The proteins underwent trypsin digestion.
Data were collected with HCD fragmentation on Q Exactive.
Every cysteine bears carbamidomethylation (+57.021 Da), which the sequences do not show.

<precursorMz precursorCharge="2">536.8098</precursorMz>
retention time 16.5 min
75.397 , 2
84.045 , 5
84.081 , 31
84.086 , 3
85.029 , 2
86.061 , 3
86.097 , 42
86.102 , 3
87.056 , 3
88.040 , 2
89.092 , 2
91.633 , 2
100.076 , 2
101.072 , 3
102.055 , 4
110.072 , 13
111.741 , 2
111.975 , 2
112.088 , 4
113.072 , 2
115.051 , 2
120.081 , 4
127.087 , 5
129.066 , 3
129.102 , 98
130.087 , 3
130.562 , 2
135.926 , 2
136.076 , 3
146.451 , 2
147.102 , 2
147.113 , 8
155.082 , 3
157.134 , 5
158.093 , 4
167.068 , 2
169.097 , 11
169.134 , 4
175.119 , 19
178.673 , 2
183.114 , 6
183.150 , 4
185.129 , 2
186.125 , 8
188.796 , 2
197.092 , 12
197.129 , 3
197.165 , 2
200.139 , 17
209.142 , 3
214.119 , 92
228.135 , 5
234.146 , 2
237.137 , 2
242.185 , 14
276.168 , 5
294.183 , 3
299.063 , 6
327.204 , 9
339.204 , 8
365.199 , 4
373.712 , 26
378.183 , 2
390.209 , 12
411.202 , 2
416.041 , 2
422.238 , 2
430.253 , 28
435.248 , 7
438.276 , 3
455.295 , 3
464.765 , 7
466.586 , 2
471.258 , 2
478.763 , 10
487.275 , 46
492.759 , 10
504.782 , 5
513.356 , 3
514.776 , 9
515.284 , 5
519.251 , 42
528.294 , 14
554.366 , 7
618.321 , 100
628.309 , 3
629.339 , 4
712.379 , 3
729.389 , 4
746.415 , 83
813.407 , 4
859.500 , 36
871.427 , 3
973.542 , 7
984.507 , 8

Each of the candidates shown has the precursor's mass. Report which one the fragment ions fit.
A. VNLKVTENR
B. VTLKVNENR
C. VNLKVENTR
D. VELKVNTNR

The peptide is VNLKVENTR (C).

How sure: 99%
Interpreted peaks:
Imm-E-H2O	84.045
Imm-K-NH3	84.081
Imm-L/I	86.097
Imm-N	87.056
Imm-E	102.055
Imm-R-NH3	112.088
y1-NH3	158.093
y1	175.119
a2	186.125
b2-NH3	197.092
internal-NL-CO	200.139
b2	214.119
internal-NL	228.135
internal-LK	242.185
y2	276.168
b3	327.204
y6-NH3++	365.199
y6++	373.712
y3	390.209
y7++	430.253
b4-NH3	438.276
b4	455.295
internal-KVEN	471.258
y8-NH3++	478.763
y8++	487.275
y4	519.251
prec-NH3++	528.294
b5	554.366
y5	618.321
y6-NH3	729.389
y6	746.415
y7	859.500
y8	973.542